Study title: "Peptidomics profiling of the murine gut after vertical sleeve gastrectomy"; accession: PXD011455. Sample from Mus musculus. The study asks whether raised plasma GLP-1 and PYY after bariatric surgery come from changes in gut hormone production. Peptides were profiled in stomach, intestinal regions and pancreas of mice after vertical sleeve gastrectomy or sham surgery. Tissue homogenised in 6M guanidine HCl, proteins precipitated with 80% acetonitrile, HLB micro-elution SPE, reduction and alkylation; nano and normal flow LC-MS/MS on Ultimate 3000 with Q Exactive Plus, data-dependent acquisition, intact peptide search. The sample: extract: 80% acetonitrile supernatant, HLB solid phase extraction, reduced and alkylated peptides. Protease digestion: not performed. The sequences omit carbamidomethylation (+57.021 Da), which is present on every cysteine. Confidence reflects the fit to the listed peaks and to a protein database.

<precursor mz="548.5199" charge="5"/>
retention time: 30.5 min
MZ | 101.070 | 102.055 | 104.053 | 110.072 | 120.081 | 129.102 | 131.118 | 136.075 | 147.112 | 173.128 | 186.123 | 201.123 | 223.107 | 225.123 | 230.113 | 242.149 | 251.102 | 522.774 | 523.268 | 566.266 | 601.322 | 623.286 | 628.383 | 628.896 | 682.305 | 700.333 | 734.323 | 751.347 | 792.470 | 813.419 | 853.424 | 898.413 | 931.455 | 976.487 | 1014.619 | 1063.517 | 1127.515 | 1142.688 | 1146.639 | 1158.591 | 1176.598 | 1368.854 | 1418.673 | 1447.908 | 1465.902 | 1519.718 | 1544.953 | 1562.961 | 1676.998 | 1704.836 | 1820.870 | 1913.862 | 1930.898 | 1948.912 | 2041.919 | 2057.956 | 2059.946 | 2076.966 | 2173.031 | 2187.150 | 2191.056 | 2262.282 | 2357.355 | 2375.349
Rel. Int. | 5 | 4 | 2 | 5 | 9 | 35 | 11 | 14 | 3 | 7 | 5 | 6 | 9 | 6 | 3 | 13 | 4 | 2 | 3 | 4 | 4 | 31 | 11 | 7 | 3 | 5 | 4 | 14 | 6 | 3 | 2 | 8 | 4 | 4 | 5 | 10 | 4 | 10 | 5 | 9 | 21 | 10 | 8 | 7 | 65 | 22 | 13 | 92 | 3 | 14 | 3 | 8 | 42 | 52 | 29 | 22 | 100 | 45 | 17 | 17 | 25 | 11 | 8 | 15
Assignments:
immonium Q	101.070
immonium E	102.055
y1-H2O	129.102
immonium Y	136.075
y1	147.112
a2	173.128
b2	201.123
b9-H2O++	522.774
b9-NH3++	523.268
y10++	628.383
y20+++	792.470
y8	1014.619
y9	1142.688
b10-H2O	1158.591
b10	1176.598
y11	1368.854
y12-H2O	1447.908
y12	1465.902
y13-H2O	1544.953
y13	1562.961
y14	1676.998
y19	2262.282
y20-H2O	2357.355
y20	2375.349
Best hit: ISYLQREATNPPIIQEEKPKKKK (prob. 99%)
Modifications: none | Precursor error: +5.1 ppm | Share of listed intensity explained: 38% | Backbone bonds with an ion: 11 of 22 | From protein: Protein disulfide-isomerase A3 (Pdia3, P27773) | Species: Mus musculus